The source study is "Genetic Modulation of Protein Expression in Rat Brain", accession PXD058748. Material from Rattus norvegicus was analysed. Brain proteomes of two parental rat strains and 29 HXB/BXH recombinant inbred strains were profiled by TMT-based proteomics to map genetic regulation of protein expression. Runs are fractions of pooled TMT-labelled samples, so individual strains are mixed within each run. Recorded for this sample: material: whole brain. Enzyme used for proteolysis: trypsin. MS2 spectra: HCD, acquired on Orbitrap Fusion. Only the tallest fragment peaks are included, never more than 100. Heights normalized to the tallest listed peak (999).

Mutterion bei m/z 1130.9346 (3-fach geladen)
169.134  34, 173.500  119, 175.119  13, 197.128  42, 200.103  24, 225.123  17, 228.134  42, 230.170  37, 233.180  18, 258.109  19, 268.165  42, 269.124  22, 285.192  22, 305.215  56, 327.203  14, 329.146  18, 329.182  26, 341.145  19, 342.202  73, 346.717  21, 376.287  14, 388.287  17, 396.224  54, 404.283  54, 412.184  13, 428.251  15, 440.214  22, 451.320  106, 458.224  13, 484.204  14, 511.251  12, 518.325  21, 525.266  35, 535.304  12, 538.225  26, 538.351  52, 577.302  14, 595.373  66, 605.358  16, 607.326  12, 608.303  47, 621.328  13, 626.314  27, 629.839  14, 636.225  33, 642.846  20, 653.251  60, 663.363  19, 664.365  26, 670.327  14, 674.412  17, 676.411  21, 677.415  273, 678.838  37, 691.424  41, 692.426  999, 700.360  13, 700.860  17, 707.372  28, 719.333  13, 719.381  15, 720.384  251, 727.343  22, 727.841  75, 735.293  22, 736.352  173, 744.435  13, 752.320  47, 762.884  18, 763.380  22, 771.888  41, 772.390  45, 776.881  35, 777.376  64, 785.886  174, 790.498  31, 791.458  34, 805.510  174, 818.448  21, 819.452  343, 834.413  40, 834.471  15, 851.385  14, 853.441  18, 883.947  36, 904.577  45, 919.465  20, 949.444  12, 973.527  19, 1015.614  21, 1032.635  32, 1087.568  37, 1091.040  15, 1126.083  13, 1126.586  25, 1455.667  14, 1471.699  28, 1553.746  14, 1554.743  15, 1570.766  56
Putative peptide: (tmtpro)-VNSDVPGNM(ox)ADDVPVAQETVQVIPGSK(tmtpro), 90%
Elemental formula: C133[13C]14H242N34[15N]4O50S
Calculated mass: 3389.7634 Da
Matched intensity: 57%
Bonds covered: 14 of 26
Protein: Oxysterol-binding protein (Osbpl2, A6KMB6)
Assigned peaks:
y1	451.320
y2	538.351
y3	595.373
y4	692.426
y4 2+	346.717
y5	805.510
y6	904.577
y7	1032.635
b1	404.283
b2	518.325
b3	605.358
b4	720.384
b5	819.452
b7	973.527
b8	1087.568
y4-H2O	674.412
y7-NH3	1015.614
b12-CH4SO	1471.699
b13-CH4SO	1570.766
a1	376.287
a5	791.458
int. VP-CO	169.134
int. VP	197.128
int. AQ	200.103
int. VQ	228.134
int. QE	258.109
int. PVA	268.165
int. PGN	269.124
int. VQV	327.203
int. AQE	329.146
int. TVQ	329.182
int. PVAQ	396.224
int. TVQV	428.251
int. QETV	458.224
int. PVAQE	525.266
int. PVAQET	626.314
tag ion	305.215